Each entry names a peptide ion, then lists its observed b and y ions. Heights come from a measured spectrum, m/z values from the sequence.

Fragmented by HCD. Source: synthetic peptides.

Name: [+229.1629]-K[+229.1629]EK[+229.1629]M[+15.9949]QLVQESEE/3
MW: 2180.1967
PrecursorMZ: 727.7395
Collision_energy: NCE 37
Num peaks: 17
148.0604 100 y1
277.1030 12 y2
294.2177 15 b1^2
358.7390 18 b2^2
364.1351 12 y3
493.1776 3 y4
537.3679 27 b3^2
587.4281 25 b1
610.8856 10 b4^2
621.2362 4 y5
674.9149 37 b5^2
716.4707 9 b2
731.4570 57 b6^2
780.9911 42 b7^2
845.0204 21 b8^2
909.5417 12 b9^2
953.0577 3 b10^2

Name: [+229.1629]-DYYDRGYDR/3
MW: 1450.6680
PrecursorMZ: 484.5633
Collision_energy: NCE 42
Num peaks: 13
175.1190 100 y1
290.1459 10 y2
333.6695 28 y5^2
345.1971 64 b1
453.2092 8 y3
500.2403 5 b6^2
508.2605 47 b2
510.2307 36 y4
554.2463 25 y8^2
581.7720 5 b7^2
639.2855 11 b8^2
671.3238 12 b3
786.3508 11 b4

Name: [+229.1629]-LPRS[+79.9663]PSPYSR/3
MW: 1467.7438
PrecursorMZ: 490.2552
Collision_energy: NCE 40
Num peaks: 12
175.1190 60 y1
261.6372 12 y4^2
262.1510 9 y2
298.7077 96 b3^2
343.2543 94 b1
382.2069 29 b4^2
425.2143 9 y3
440.3070 5 b2
474.2493 4 b6^2
522.2671 84 y4
609.2991 19 y5
706.3519 100 y6

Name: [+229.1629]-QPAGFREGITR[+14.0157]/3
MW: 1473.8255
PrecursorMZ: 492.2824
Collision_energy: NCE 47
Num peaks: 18
120.0811 61 immonium F
189.1346 71 y1
290.1823 8 y2
358.2288 100 b1
373.2194 2 y6^2
403.2664 3 y3
443.7585 4 b6^2
455.2816 7 b2
460.2878 29 y4
475.2643 3 y8^2
508.2798 2 b7^2
510.7829 2 y9^2
526.3187 13 b3
536.7905 5 b8^2
559.3093 16 y10^2
583.3401 20 b4
589.3304 22 y5
730.4086 2 b5

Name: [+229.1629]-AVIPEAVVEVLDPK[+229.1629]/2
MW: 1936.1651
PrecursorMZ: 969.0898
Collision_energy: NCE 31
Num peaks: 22
301.2073 5 b1
376.2757 2 y1
400.2757 16 b2
473.3285 100 y2
513.3598 39 b3
588.3555 5 y3
701.4395 3 y4
739.4551 3 b5
800.5079 2 y5
810.4922 4 b6
909.5607 5 b7
929.5505 2 y6
1008.6291 5 b8
1028.6189 3 y7
1127.6874 1 y8
1137.6716 4 b9
1198.7245 1 y9
1236.7401 4 b10
1349.8242 3 b11
1424.8198 16 y11
1464.8511 32 b12
1537.9039 2 y12

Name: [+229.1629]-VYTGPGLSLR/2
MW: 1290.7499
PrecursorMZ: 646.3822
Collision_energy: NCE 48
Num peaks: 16
175.1190 100 y1
288.2030 16 y2
329.2386 58 b1
375.2350 6 y3
488.3191 2 y4
492.3019 27 b2
545.3406 2 y5
593.3496 16 b3
642.3933 7 y6
650.3711 33 b4
699.4148 7 y7
747.4238 2 b5
800.4625 4 y8
804.4453 15 b6
917.5294 2 b7
963.5258 4 y9

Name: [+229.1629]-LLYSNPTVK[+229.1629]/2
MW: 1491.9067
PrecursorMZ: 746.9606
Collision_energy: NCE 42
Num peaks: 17
337.2259 1 y4^2
343.2543 100 b1
376.2757 58 y1
456.3383 63 b2
475.3441 22 y2
576.3918 7 y3
619.4017 24 b3
673.4446 46 y4
706.4337 17 b4
787.4875 7 y5
820.4766 18 b5
874.5195 8 y6
917.5294 1 b6
1018.5771 3 b7
1037.5829 4 y7
1117.6455 1 b8
1150.6670 3 y8

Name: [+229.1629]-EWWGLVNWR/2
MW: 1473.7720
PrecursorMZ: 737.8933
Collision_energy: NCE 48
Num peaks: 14
175.1190 52 y1
359.2128 100 b1
361.1983 16 y2
475.2412 8 y3
545.2921 35 b2
574.3096 5 y4
687.3937 2 y5
731.3714 15 b3
744.4152 10 y6
788.3929 45 b4
901.4769 11 b5
930.4944 5 y7
1000.5453 1 b6
1116.5737 5 y8

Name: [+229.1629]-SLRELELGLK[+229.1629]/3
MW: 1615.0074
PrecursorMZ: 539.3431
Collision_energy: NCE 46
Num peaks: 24
293.6974 31 b3^2
317.2022 36 b1
358.2186 18 b4^2
376.2757 95 y1
414.7607 8 b5^2
430.2863 36 b2
479.2820 40 b6^2
489.3598 31 y2
535.8240 5 b7^2
546.3813 100 y3
564.3347 23 b8^2
586.3874 6 b3
620.8768 4 b9^2
650.4135 1 y9^2
659.4653 41 y4
715.4300 8 b4
788.5079 15 y5
828.5141 5 b5
901.5920 6 y6
957.5566 21 b6
1030.6345 5 y7
1070.6407 4 b7
1127.6622 15 b8
1240.7462 3 b9

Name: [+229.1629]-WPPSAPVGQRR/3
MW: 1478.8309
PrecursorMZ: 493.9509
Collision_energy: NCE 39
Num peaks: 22
166.1137 1 y2^2
175.1190 49 y1
258.6537 3 y4^2
308.1879 1 y5^2
331.2201 2 y2
356.7143 39 y6^2
392.2328 9 y7^2
416.2495 72 b1
435.7488 4 y8^2
484.2752 35 y9^2
513.3023 4 b2
516.3001 10 y4
532.8016 100 y10^2
615.3685 6 y5
653.3669 7 b10^2
697.3871 19 b4
712.4213 13 y6
768.4242 15 b5
783.4584 1 y7
870.4904 3 y8
967.5432 4 y9
1064.5959 2 y10

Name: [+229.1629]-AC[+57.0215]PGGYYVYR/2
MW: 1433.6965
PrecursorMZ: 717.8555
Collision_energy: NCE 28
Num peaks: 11
175.1190 100 y1
301.2073 99 b1
461.2380 95 b2
672.3337 23 b5
835.3970 52 b6
877.4203 19 y7
974.4730 87 y8
998.4603 23 b7
1097.5287 33 b8
1134.5037 58 y9
1260.5920 30 b9

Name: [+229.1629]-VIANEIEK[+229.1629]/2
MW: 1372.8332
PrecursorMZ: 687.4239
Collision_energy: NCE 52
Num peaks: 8
329.2386 100 b1
376.2757 20 y1
442.3227 35 b2
505.3183 10 y2
513.3598 17 b3
618.4024 3 y3
627.4027 12 b4
756.4453 6 b5